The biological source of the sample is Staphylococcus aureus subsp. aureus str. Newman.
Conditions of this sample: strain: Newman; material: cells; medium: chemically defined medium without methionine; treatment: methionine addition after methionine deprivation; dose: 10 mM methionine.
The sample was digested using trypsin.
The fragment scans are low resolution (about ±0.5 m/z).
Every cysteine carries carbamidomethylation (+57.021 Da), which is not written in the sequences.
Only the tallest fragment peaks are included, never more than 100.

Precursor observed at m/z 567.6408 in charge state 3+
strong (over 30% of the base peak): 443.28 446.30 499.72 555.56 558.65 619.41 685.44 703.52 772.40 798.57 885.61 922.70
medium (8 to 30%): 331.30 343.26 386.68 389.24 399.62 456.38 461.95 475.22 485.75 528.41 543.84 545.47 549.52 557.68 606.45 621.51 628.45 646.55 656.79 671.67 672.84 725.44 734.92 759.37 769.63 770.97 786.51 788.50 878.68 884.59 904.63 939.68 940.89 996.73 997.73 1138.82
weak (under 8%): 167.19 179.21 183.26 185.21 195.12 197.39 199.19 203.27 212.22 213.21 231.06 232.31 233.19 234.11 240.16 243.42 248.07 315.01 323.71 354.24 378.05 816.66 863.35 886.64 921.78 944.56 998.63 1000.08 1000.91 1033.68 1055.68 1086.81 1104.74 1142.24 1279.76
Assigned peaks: 185.21 y1+ +R(+10), 389.24 y3+ +GF, 195.12 y3++, 446.30 y4+ +G, 545.47 y5+ +V, 646.55 y6+ +T, 323.71 y6++, 703.52 y7+ +G, 816.66 y8+ +L, 772.40 b7+, 386.68 b7++, 885.61 b8+ +I, 443.28 b8++, 499.72 b9++ +L, 1055.68 b10+ +G, 656.79 b13++ +TVG, 685.44 b14++ +G, 759.37 b15++ +F, 456.38 y9-H2O++, 770.97 y14-H2O++, 240.16 b3-NH3+, 619.41 b12-H2O++, 528.41 b10++ or y5-NH3+, 628.45 b12++ or y6-H2O+, 886.64 b8+ iso1
Putative peptide: AANK(+8)DTYILGTVGGFR(+10), probability 99%
Mods: a heavy SILAC label on K4 and a heavy SILAC label on R16
Molecular formula: C63[13C]12H119N15[15N]6O23
Share of listed intensity explained: 49%
Bond coverage: 9 of 15
From protein: 5-methyltetrahydrofolate-homocysteine methyltransferase (metH, A0A0H3KAS5)
Residues: 93-108
Protein's organism: Staphylococcus aureus
Neutral mass: 1699.901 Da